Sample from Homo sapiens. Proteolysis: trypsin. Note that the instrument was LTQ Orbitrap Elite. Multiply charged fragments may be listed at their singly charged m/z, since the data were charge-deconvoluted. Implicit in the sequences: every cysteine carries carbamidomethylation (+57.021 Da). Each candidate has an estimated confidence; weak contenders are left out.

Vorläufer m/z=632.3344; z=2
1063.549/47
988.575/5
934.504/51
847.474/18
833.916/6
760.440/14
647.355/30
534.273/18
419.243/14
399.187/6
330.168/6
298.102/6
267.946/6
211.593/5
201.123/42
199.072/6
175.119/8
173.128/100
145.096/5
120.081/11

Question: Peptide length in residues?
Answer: Number of residues: 11.

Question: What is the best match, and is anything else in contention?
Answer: SLESSLIDIMR [near certain]

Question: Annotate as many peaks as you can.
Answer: 173.128 a2, 934.504 y8, 1063.549 y9, 201.123 b2, 647.355 y5, 847.474 y7, 534.273 y4, 760.440 y6, 419.243 y3, 175.119 y1, 399.187 b4-18, 330.168 b3

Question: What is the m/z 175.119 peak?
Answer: m/z 175.119 = y1; the last residue (R), charge 1+.

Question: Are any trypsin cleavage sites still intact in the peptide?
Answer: None.